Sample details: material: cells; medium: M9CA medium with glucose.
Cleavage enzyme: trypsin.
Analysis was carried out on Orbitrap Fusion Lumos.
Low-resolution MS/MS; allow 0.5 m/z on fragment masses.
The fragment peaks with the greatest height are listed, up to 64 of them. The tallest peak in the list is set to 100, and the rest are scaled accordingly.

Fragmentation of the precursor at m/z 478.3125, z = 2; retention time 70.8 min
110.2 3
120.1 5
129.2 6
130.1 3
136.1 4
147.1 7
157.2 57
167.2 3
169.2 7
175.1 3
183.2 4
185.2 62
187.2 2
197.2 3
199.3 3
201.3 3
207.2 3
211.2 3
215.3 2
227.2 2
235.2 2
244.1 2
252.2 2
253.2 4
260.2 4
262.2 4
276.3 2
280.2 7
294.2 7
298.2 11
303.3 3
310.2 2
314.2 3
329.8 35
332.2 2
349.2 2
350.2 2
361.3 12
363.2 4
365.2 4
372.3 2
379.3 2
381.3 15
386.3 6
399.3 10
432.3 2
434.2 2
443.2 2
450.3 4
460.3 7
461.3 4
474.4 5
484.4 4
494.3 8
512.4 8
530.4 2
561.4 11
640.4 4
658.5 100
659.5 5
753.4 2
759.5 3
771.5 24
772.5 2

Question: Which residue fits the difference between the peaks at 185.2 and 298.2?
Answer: The gap equals 113.0 and corresponds to leucine or isoleucine (L/I), which has a residue mass of 113.1.

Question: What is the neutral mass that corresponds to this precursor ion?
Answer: The value is 954.610 Da, the product of (m/z − 1.00728) and 2.

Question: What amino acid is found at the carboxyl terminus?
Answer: It is lysine (K).

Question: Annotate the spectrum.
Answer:
mz,ion
147.1,y1 +K
260.2,y2 +L
361.3,y3 +T
474.4,y4 +I
561.4,y5 +S
658.5,y6 +P
329.8,y6²⁺
771.5,y7 +L
386.3,y7²⁺
185.2,b2 +AL
298.2,b3 +L
129.2,y1-H2O
640.4,y6-H2O
753.4,y7-H2O
167.2,b2-H2O
280.2,b3-H2O
157.2,a2
659.5,y6 13C
772.5,y7 13C

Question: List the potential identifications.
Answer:
  ALLPSITLK (prob. 99%)

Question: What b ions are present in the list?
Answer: b2 and b3.

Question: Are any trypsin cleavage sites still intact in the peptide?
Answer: None present.